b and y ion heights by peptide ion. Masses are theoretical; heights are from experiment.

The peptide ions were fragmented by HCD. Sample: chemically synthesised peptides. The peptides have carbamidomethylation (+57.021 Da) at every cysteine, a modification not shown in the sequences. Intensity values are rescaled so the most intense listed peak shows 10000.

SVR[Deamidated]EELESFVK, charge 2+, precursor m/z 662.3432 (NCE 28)
147.113 , 1500 y1+
187.108 , 5601 b2+
246.181 , 800 y2+
344.193 , 900 b3+
393.250 , 600 y3+
473.235 , 400 b4+
480.282 , 2500 y4+
569.293 , 1899 y9++
602.278 , 100 b5+
609.324 , 2800 y5+
722.408 , 3501 y6+
851.451 , 5098 y7+
980.494 , 10000 y8+
1137.579 , 1801 y9+

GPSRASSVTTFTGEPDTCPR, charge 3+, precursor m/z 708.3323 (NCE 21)
272.172 , 400 y2+
373.169 , 4099 y6++
422.220 , 200 b9++
432.202 , 300 y3+
437.690 , 300 y7++
466.201 , 100 y8++
472.743 , 700 b10++
516.724 , 1100 y9++
533.250 , 300 y4+
546.278 , 1300 b11++
556.284 , 100 b6+
590.259 , 700 y10++
596.801 , 3000 b12++
625.312 , 800 b13++
640.782 , 500 y11++
648.277 , 300 y5+
689.833 , 7002 b14++
691.306 , 400 y12++
742.384 , 700 b8+
745.330 , 10000 y6+
795.873 , 200 b16++
843.432 , 500 b9+
846.397 , 200 b17++
874.372 , 1100 y7+
931.394 , 4099 y8+
944.480 , 800 b10+
1032.442 , 2200 y9+
1091.548 , 800 b11+
1179.510 , 500 y10+
1192.596 , 200 b12+
1249.617 , 200 b13+
1280.558 , 100 y11+
1378.660 , 1000 b14+

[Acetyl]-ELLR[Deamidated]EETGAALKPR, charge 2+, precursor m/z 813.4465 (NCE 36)
175.119 , 1000 y1+
272.172 , 3799 y2+
285.145 , 10000 b2+
398.229 , 2500 b3+
400.267 , 1899 y3+
407.251 , 100 y8++
471.772 , 100 y9++
513.351 , 600 y4+
536.293 , 400 y10++
584.388 , 1100 y5+
655.425 , 1000 y6+
712.446 , 3601 y7+
813.494 , 4800 y8+
942.537 , 4299 y9+
1071.579 , 8599 y10+
1228.664 , 500 y11+

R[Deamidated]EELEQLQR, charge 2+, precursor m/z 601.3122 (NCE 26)
175.119 , 2900 y1+
287.135 , 1400 b2+
303.178 , 4099 y2+
337.185 , 200 y5++
393.727 , 300 y6++
416.178 , 800 b3+
416.262 , 3799 y3+
458.248 , 1300 y7++
514.256 , 300 b8++
522.770 , 800 y8++
529.262 , 300 b4+
544.320 , 6499 y4+
658.304 , 300 b5+
673.363 , 10000 y5+
786.447 , 6099 y6+
899.447 , 200 b7+
915.489 , 6899 y7+
1027.505 , 200 b8+
1044.532 , 1400 y8+

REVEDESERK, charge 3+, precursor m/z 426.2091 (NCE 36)
147.113 , 2600 y1+
260.148 , 1100 y4++
286.151 , 8301 b2+
303.214 , 2600 y2+
385.219 , 9600 b3+
432.257 , 1899 y3+
514.262 , 6201 b4+
519.289 , 7700 y4+
629.289 , 10000 b5+
648.331 , 2600 y5+
758.332 , 600 b6+
763.358 , 2400 y6+

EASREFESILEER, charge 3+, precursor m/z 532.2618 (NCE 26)
175.119 , 300 y1+
201.087 , 100 b2+
273.648 , 1300 y4++
304.162 , 1400 y2+
330.190 , 400 y5++
373.706 , 300 y6++
425.190 , 200 b7++
433.204 , 4099 y3+
468.707 , 300 b8++
511.761 , 100 y8++
546.288 , 10000 y4+
573.263 , 100 b5+
654.333 , 100 y10++
659.372 , 1500 y5+
697.849 , 1500 y11++
720.331 , 300 b6+
733.368 , 300 y12++
746.404 , 2900 y6+
849.374 , 700 b7+
875.447 , 500 y7+
936.406 , 1400 b8+
1049.490 , 600 b9+

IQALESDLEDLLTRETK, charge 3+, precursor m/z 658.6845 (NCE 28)
242.150 , 2700 b2+
248.160 , 300 y2+
313.187 , 1100 b3+
533.304 , 300 y4+
609.340 , 400 y10++
634.352 , 300 y5+
710.370 , 1400 y12++
747.436 , 400 y6+
774.891 , 2100 y13++
831.433 , 2200 y14++
860.520 , 400 y7+
866.952 , 10000 y15++
930.981 , 1100 y16++
975.547 , 200 y8+
1104.589 , 300 y9+
1217.674 , 100 y10+
1419.733 , 100 y12+

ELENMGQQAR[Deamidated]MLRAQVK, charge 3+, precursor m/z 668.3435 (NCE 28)
147.113 , 700 y1+
243.134 , 2200 b2+
246.181 , 1500 y2+
501.797 , 400 y8++
537.316 , 300 y9++
601.345 , 800 y10++
665.375 , 500 y11++
693.885 , 9199 y12++
759.406 , 3201 y13++
816.427 , 7900 y14++
879.425 , 1300 b15++
880.948 , 10000 y15++
928.959 , 200 b16++
937.490 , 500 y16++

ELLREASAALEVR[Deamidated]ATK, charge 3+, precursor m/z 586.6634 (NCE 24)
147.113 , 1000 y1+
243.134 , 1200 b2+
248.160 , 1300 y2+
288.179 , 300 y5++
319.198 , 1899 y3+
352.701 , 400 y6++
356.703 , 200 b6++
400.219 , 700 b7++
409.243 , 3101 y7++
435.738 , 2600 b8++
444.761 , 1000 y8++
471.256 , 5698 b9++
476.283 , 2000 y4+
480.280 , 200 y9++
512.319 , 200 b4+
527.798 , 2200 b10++
559.314 , 200 y11++
575.351 , 5200 y5+
592.320 , 2500 b11++
641.362 , 300 b5+
641.854 , 600 b12++
701.886 , 200 y13++
704.394 , 10000 y6+
712.399 , 700 b6+
720.396 , 200 b13++
755.915 , 300 b14++
758.428 , 1400 y14++
799.431 , 1300 b7+
806.439 , 300 b15++
817.478 , 5498 y7+
870.468 , 3501 b8+
888.515 , 1899 y8+
941.505 , 7300 b9+
959.552 , 400 y9+
1046.584 , 200 y10+
1054.589 , 1100 b10+
1183.632 , 700 b11+

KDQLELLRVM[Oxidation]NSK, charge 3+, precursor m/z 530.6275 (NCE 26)
147.113 , 700 y1+
234.145 , 400 y2+
244.129 , 700 b2+
348.188 , 100 y3+
372.188 , 200 b3+
485.272 , 100 b4+
488.784 , 1500 y8++
495.223 , 100 y4+
498.795 , 300 b8++
548.330 , 100 b9++
553.305 , 900 y9++
594.292 , 300 y5+
609.847 , 1400 y10++
614.314 , 600 b5+
621.847 , 400 b10++
673.877 , 2900 y11++
678.869 , 700 b11++
722.385 , 1300 b12++
727.398 , 200 b6+
731.390 , 10000 y12++
1105.603 , 100 y9+

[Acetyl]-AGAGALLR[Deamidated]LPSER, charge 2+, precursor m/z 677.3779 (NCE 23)
171.076 , 800 b2+
175.119 , 300 y1+
242.114 , 1400 b3+
299.135 , 4299 b4+
370.172 , 8799 b5+
391.194 , 200 y3+
483.256 , 7900 b6+
488.246 , 10000 y4+
556.825 , 400 y10++
596.340 , 4500 b7+
601.330 , 6499 y5+
620.854 , 400 y12++
753.425 , 300 b8+
758.416 , 5298 y6+
866.509 , 1400 b9+
871.500 , 5801 y7+
984.584 , 3601 y8+
1055.621 , 300 y9+
1112.642 , 1500 y10+